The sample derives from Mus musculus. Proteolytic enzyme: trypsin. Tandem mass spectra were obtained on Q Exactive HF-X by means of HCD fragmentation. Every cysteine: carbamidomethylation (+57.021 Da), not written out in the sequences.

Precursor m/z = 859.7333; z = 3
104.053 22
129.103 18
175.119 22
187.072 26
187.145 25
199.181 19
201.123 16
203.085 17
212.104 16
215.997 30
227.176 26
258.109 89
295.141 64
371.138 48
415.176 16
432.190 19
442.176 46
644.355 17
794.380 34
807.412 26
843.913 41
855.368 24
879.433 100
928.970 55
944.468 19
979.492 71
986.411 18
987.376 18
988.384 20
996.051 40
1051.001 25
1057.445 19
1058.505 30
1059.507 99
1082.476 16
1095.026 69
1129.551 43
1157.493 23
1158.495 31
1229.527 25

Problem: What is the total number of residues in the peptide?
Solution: Length: 23 residues.

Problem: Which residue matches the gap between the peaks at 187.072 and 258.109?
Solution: The match is alanine (A): gap 71.037, residue mass 71.037.

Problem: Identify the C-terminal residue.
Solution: Arginine, i.e. R.

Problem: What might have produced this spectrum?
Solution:
1) EGAMACTVAVEESIANHYNNQIR (firm)

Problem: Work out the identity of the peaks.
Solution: 175.119: y1, 644.355: y5, 807.412: y6, 944.468: y7, 1058.505: y8, 1129.551: y9, 794.380: y13^2, 843.913: y14^2, 879.433: y15^2, 928.970: y16^2, 979.492: y17^2, 1059.507: y18^2, 1095.026: y19^2, 187.072: b2, 258.109: b3, 1051.001: y18-NH3^2, 371.138: b4-H2O, 442.176: b5-H2O, 201.123: int(TV), 203.085: int(AM), 415.176: int(NHY), 432.190: int(ACTV), 104.053: imm. M

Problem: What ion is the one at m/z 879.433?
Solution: Peak at m/z 879.433, assigned y15^2: the last 15 residues (AVEESIANHYNNQIR), charge 2+.

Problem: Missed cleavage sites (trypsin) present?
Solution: Count: 0.

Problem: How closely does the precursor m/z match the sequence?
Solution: m/z (calc) = 859.7322; error = +1.3 ppm.